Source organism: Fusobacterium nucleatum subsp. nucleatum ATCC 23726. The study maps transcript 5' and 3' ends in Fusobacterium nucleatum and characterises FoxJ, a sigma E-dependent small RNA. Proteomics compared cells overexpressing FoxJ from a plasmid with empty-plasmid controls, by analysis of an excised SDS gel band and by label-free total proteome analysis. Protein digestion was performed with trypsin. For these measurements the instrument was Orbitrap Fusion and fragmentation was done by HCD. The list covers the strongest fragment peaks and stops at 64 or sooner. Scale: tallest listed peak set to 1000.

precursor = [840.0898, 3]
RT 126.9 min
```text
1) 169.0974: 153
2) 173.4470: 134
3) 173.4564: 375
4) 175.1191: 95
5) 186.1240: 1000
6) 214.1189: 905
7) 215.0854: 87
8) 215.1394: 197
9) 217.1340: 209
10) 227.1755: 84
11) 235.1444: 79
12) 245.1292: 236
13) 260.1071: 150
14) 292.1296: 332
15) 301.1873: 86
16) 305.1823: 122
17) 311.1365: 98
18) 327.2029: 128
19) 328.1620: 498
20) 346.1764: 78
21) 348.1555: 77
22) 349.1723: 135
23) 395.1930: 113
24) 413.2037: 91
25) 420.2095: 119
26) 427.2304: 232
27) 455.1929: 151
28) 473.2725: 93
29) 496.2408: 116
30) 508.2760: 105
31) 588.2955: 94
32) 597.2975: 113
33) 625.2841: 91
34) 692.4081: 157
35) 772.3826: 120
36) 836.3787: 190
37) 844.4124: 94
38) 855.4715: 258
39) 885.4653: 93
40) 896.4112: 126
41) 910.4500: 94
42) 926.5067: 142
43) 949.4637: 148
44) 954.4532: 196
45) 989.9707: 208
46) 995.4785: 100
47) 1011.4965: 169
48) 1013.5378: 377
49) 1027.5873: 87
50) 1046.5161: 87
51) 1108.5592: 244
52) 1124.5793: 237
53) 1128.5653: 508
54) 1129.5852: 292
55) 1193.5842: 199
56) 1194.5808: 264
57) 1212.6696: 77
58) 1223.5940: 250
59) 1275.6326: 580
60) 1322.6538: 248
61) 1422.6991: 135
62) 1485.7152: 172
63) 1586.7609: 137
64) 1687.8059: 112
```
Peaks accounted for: 349.1723 (y3 +SDK) | 496.2408 (y4 +F) | 625.2841 (y5 +E) | 896.4112 (y7 +RD) | 995.4785 (y8 +V) | 1108.5592 (y9 +L) | 1223.5940 (y10 +D) | 1322.6538 (y11 +V) | 1485.7152 (y12 +Y) | 1586.7609 (y13 +T) | 1687.8059 (y14 +T) | 844.4124 (y14^2+) | 954.4532 (y16^2+ +GY) | 989.9707 (y17^2+ +A) | 1046.5161 (y18^2+ +I) | 214.1189 (b2 +NV) | 328.1620 (b3 +N) | 427.2304 (b4 +V) | 311.1365 (b3-17) | 186.1240 (a2) | 292.1296 (int. AGY) | 327.2029 (int. NVI)
Proposed peptide: NVNVIAGYTTYVDLVRDEFSDK - 99%
Modified residues: none; Calculated mass: 2517.2387 Da; Backbone bonds with an ion: 16 of 21; Measured neutral mass: 2517.248 Da; Stretches of unproven order: N1-V2, G7-Y8, R16-D17, S20-K22